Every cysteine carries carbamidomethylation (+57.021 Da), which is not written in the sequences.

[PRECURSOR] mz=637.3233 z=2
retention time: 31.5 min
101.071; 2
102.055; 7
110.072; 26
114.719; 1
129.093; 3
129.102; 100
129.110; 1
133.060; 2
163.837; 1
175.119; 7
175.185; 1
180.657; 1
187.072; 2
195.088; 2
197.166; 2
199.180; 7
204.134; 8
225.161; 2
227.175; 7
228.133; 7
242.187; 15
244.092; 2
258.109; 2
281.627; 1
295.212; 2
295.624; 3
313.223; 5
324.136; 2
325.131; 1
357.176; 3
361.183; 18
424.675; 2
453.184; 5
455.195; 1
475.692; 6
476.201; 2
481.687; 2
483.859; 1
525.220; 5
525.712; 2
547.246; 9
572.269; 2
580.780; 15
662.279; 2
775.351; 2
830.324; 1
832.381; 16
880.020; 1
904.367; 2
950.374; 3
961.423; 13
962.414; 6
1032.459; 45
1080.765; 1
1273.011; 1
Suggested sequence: LKAEGLDADGER, 99%
Modified residues: none
Error: +0.8 ppm
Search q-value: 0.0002
Protein match: LDL receptor related protein associated protein 1 (LRPAP1, A0ABI7ZB08)
Protein's organism: Felis catus
Assigned peaks:
101.071; 2 = ?
102.055; 7 = imm. E
110.072; 26 = ?
114.719; 1 = ?
129.093; 3 = ?
129.102; 100 = ?
129.110; 1 = ?
133.060; 2 = ?
163.837; 1 = ?
175.119; 7 = y1
175.185; 1 = ?
180.657; 1 = ?
187.072; 2 = ?
195.088; 2 = ?
197.166; 2 = ?
199.180; 7 = ?
204.134; 8 = ?
225.161; 2 = b2-NH3
227.175; 7 = ?
228.133; 7 = ?
242.187; 15 = b2
244.092; 2 = ADG internal
258.109; 2 = AEG internal
281.627; 1 = ?
295.212; 2 = b3-H2O
295.624; 3 = ?
313.223; 5 = b3
324.136; 2 = ?
325.131; 1 = ?
357.176; 3 = GLDA internal
361.183; 18 = y3
424.675; 2 = ?
453.184; 5 = ?
455.195; 1 = ?
475.692; 6 = ?
476.201; 2 = ?
481.687; 2 = ?
483.859; 1 = ?
525.220; 5 = ?
525.712; 2 = ?
547.246; 9 = y5
572.269; 2 = y11-NH3²⁺
580.780; 15 = y11²⁺
662.279; 2 = y6
775.351; 2 = y7
830.324; 1 = ?
832.381; 16 = y8
880.020; 1 = ?
904.367; 2 = ?
950.374; 3 = ?
961.423; 13 = y9
962.414; 6 = ?
1032.459; 45 = y10
1080.765; 1 = ?
1273.011; 1 = ?

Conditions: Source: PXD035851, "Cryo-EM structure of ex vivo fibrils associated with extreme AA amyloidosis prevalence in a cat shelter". Sample source (organism): Felis catus. Kidney amyloid fibrils extracted by collagenase digestion, Tris-EDTA homogenisation and water extraction; urea/DTT solubilised, alkylated, trypsin digested, C18 cleanup; nanoLC C18 70 min gradient, Q Exactive positive mode, top-10 HCD DDA. Recorded for this sample: strain: domestic short hair; material: kidney; health: AA amyloidosis with renal failure; setting: animal shelter. The digestion used trypsin. Fragment spectra were generated by HCD and measured on Q Exactive.